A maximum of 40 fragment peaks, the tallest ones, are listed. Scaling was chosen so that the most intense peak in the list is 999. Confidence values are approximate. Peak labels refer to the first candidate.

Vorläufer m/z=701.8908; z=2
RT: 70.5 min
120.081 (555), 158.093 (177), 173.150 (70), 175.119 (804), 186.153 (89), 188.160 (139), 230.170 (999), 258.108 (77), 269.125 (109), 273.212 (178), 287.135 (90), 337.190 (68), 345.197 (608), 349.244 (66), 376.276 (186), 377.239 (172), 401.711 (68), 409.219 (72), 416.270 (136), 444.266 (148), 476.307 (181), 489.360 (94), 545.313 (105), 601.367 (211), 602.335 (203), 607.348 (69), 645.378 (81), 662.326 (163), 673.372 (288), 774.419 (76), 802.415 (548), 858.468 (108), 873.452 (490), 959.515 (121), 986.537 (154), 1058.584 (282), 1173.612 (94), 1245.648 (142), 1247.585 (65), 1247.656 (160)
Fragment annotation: 175.119 (y1), 601.367 (y5), 858.468 (y8), 959.515 (y9), 1058.584 (y10), 345.197 (b1), 444.266 (b2), 545.313 (b3), 602.335 (b4), 673.372 (b5), 802.415 (b6), 873.452 (b7), 986.537 (b8), 158.093 (y1-NH3), 287.135 (y2-NH3), 416.270 (a2), 645.378 (a5), 774.419 (a6), 258.108 (int. GAE), 230.170 (whole tag)
First choice: [TMT6plex]-DVTGAEALLER
Match confidence: 99%
Modifications: a TMT 6/10/11-plex tag on the N-terminus | Chemical formula: C57[13C]4H104N15[15N]O21 | Calculated monoisotopic mass: 1401.7666 Da | Precursor mass error: +0.3 ppm | Matched intensity: 68% | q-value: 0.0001 | Source protein: Spectrin alpha chain, non-erythrocytic 1 (Sptan1, P16546) | Precursor neutral mass: 1401.767 Da | Stretches of unproven order: L9-E10

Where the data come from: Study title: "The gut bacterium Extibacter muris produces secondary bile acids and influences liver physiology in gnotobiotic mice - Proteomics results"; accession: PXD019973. The origin of the sample is Mus musculus. Cleaved with trypsin. MS instrument: Q Exactive HF.